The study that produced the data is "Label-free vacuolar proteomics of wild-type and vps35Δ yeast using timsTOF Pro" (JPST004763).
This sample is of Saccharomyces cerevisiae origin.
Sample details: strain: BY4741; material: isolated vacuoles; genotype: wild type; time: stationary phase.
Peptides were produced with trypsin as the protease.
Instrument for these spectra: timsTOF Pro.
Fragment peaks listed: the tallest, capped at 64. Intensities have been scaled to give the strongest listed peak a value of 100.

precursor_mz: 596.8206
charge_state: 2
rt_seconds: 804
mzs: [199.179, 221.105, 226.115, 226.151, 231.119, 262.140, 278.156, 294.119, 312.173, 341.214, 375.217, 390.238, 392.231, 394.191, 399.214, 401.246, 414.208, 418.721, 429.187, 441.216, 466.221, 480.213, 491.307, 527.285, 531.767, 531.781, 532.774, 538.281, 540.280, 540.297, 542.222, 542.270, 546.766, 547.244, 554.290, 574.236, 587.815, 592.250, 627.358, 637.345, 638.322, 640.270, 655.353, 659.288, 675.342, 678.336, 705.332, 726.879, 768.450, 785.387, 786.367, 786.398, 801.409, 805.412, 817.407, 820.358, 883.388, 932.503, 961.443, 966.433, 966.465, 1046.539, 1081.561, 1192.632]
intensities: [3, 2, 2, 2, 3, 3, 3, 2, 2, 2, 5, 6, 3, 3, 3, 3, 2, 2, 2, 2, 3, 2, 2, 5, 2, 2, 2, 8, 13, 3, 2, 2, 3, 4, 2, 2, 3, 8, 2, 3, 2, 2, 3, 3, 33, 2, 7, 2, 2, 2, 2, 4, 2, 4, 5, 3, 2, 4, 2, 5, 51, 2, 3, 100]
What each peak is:
262.14,y2
375.22,y3
538.28,y4
675.34,y5
966.47,y7
540.28,y8++
390.24,b3
655.35,b5
1046.54,b8
785.39,y6-H2O
786.37,y6-NH3
531.77,y8-NH3++
637.35,b5-H2O
638.32,b5-NH3
801.41,b6-NH3
199.18,a2
627.36,a5
587.82,precursor-H2O++
1192.63,precursor
429.19,int. YQH
542.27,int. LYQH
592.25,int. YQHY
Ranking:
  LLYQHYLDK | 99%
PTMs: none
Bond coverage: 8 of 8
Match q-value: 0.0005
Protein: Protein RER1 (RER1, P25560)
Species: Saccharomyces cerevisiae
Observed mass: 1191.627 Da
Residues the ladder does not order: none